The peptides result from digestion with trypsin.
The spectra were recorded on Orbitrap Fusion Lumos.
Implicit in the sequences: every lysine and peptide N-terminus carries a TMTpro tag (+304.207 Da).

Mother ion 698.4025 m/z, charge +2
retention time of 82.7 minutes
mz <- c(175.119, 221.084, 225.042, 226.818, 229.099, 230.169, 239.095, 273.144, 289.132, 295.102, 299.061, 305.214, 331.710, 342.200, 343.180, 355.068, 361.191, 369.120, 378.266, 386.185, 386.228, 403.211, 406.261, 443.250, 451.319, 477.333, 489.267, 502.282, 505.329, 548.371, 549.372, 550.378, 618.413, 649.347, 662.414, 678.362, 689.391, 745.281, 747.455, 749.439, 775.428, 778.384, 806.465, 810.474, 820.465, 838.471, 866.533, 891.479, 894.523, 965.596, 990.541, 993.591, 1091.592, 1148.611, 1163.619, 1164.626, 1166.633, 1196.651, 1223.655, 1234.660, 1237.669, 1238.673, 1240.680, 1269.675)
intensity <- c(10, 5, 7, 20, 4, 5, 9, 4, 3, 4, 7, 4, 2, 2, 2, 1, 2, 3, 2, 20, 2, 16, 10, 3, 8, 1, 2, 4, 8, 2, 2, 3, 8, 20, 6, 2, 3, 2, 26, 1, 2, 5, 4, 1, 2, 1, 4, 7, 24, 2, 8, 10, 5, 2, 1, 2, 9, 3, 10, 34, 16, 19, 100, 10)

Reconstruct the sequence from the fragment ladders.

In neutral form, the 2+ precursor at m/z 698.4025 has a mass of 1394.790 Da.

y ions read from the C-terminal end; the starting point is water plus a proton (19.018):
y1 175.119: +156.101 = R
y3 403.211: +228.092 = perhaps D + L/I, or E + V, or M + P, or N + N (order unknown)
y4 502.282: +99.071 = V
y5 649.347: +147.065 = F
y6 778.384: +129.037 = E
y7 891.479: +113.095 = L/I
y8 990.541: +99.062 = V
Final y -> MH+: 405.26 = T with the terminal +304.21

Beginning at a proton (1.007), read the b ions from the N-terminus:
b1 406.261: +405.254 = T with the terminal +304.21
b2 505.329: +99.068 = V
b3 618.413: +113.084 = L/I
b4 747.455: +129.042 = E
b5 894.523: +147.068 = F
b6 993.591: +99.068 = V
What remains between the final b ion and the whole peptide (MH+, less water)? 384.20 = residues left unassigned

These steps get as far as TVLEFV[228.092]R, leaving the gaps open. L = Leu or Ile.

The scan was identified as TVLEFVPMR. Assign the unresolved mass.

228.092: PM, 228.093 by calculation
Peptide mass: 1394.792 Da (calculated).

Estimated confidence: 99%
Peak labels: 175.119 y1, 289.132 y2-NH3, 305.214 whole tag, 342.200 internal VLE, 378.266 a1, 386.185 y3-NH3, 403.211 y3, 406.261 b1, 477.333 a2, 489.267 internal VLEF, 502.282 y4, 505.329 b2, 618.413 b3, 649.347 y5, 689.391 precursor-H2O²⁺, 747.455 b4, 778.384 y6, 866.533 a5, 891.479 y7, 894.523 b5, 965.596 a6, 990.541 y8, 993.591 b6